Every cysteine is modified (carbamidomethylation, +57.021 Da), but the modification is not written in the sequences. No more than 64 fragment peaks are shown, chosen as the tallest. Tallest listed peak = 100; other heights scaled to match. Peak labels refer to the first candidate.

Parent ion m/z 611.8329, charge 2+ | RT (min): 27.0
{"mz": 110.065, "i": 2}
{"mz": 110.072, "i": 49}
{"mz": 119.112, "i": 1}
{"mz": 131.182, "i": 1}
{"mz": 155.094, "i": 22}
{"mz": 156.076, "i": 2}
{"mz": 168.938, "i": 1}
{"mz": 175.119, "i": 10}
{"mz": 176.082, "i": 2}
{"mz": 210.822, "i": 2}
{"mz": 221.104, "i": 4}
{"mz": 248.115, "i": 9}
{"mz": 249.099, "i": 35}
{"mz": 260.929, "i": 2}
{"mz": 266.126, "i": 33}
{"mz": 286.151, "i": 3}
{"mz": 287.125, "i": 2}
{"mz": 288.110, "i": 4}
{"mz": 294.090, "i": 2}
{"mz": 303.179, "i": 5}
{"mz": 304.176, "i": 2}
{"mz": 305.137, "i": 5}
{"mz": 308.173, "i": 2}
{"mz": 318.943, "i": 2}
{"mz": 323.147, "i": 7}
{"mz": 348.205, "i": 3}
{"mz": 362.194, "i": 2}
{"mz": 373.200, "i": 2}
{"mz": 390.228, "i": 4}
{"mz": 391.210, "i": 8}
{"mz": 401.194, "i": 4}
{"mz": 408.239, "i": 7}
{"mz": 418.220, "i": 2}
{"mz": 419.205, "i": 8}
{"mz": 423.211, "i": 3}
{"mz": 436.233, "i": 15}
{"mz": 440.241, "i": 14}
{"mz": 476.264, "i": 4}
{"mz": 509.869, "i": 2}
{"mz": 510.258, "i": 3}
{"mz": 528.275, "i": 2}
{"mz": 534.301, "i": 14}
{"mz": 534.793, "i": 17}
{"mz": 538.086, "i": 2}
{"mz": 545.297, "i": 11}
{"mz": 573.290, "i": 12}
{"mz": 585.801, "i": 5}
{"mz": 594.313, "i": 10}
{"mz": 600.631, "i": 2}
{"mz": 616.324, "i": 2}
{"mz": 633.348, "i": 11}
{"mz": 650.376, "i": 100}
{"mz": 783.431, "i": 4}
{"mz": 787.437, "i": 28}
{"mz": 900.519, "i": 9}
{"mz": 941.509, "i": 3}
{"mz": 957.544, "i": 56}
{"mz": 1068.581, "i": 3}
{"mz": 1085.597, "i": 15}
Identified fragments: {"175.119": "y1", "303.179": "y2", "440.241": "y3", "650.376": "y5", "787.437": "y6", "900.519": "y7", "957.544": "y8", "1085.597": "y9", "266.126": "b2", "323.147": "b3", "436.233": "b4", "573.290": "b5", "783.431": "b7", "286.151": "y2-NH3", "423.211": "y3-NH3", "633.348": "y5-NH3", "1068.581": "y9-NH3", "534.793": "y9-NH3++", "248.115": "b2-H2O", "249.099": "b2-NH3", "305.137": "b3-H2O", "418.220": "b4-H2O", "419.205": "b4-NH3", "408.239": "a4", "545.297": "a5", "308.173": "internal GLH", "348.205": "internal LHP", "476.264": "internal PIHQ", "110.072": "imm H"}
Call: HQGLHPIHQR (prob. 0.99)
Mods: none; Formula: C53H83N21O13; Mass error: +2.7 ppm; Cleavages seen: 8 of 9; Order not shown by the fragments: P6-I7

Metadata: The sample was taken from Homo sapiens. These are HCD spectra.